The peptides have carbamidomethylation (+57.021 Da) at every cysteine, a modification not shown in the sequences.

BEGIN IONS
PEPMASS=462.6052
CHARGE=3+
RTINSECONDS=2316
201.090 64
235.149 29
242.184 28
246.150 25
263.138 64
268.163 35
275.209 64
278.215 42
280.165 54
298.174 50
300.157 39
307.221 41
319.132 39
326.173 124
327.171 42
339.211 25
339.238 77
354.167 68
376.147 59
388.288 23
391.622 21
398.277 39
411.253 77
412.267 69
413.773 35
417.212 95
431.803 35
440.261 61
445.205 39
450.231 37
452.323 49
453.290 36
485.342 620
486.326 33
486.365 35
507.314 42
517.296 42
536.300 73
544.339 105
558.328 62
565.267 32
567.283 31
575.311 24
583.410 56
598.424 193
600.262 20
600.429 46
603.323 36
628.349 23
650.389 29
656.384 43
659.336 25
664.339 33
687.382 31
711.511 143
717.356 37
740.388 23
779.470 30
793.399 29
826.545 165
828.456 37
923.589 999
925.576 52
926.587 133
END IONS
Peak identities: {"y_8": 923.589, "y_4": 485.342, "y_5": 598.424, "y_7": 826.545, "y_6": 711.511, "internal-PDL": 326.173, "internal-PLK": 339.238, "y_2": 275.209, "b_2": 201.090, "internal-VY": 263.138, "internal-YPD": 376.147, "internal-LPLK": 452.323, "b_3": 300.157, "b_4-H2O": 445.205, "y_8-H2O++": 453.290, "y_7++": 413.773, "internal-LK": 242.184, "y_3": 388.288}
Sequences that fit:
#1 EAVYPDLLPLKK	almost certain
Monoisotopic mass: 1384.7966 Da
Precursor error: -2.0 ppm
Share of listed intensity explained: 58%
Backbone bonds with an ion: 9 of 11
Protein match: Delta 3,5-delta2,4-dienoyl-CoA isomerase (CCNA_00358, A0A0H3C541)
Organism: Caulobacter vibrioides
Neutral mass: 1384.794 Da

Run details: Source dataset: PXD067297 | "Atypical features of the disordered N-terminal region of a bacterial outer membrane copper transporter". Organism of origin: Caulobacter vibrioides NA1000. Sample details: strain: NA1000; medium: PYE. Protease for the digest: trypsin. Instrument used: timsTOF Pro.